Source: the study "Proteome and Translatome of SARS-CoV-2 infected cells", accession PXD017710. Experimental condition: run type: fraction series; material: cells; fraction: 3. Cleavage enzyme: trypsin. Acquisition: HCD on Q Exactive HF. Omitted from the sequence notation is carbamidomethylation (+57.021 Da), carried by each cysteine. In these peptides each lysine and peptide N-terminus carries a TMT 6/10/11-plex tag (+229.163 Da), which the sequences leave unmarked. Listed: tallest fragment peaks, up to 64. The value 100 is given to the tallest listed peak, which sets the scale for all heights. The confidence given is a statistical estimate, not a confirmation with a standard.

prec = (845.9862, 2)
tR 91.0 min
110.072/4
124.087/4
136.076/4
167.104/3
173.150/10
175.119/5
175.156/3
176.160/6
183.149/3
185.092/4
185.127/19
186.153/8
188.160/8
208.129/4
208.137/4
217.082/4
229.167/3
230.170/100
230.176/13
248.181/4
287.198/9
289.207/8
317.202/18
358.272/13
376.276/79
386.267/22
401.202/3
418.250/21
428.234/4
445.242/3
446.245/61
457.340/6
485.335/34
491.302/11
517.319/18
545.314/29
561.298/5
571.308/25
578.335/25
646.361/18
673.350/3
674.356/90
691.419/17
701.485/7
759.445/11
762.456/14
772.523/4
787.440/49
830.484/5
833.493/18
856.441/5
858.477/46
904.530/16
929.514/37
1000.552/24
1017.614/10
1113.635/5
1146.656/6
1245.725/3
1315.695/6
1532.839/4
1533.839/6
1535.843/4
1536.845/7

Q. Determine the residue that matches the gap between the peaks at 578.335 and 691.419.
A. They sit 113.084 apart, and that matches leucine or isoleucine (L/I) (residue mass 113.084).

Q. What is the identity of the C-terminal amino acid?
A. K, that is, lysine.

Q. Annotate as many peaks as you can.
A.
- 376.276: y1
- 491.302: y2
- 578.335: y3
- 691.419: y4
- 762.456: y5
- 833.493: y6
- 904.530: y7
- 1017.614: y8
- 1146.656: y9
- 1245.725: y10
- 317.202: b1
- 446.245: b2
- 545.314: b3
- 674.356: b4
- 787.440: b5
- 858.477: b6
- 929.514: b7
- 1000.552: b8
- 1113.635: b9
- 1315.695: b11
- 428.234: b2-H2O
- 289.207: a1
- 418.250: a2
- 517.319: a3
- 646.361: a4
- 759.445: a5
- 830.484: a6
- 185.127: LA internal
- 230.170: intact tag

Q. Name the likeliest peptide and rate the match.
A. SEVELAAALSDK
Chance of being right: 99%

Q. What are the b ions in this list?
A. b1, b2, b3, b4, b5, b6, b7, b8, b9 and b11.

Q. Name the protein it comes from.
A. Lamin-B2 (LMNB2, Q03252), residues 159 to 170.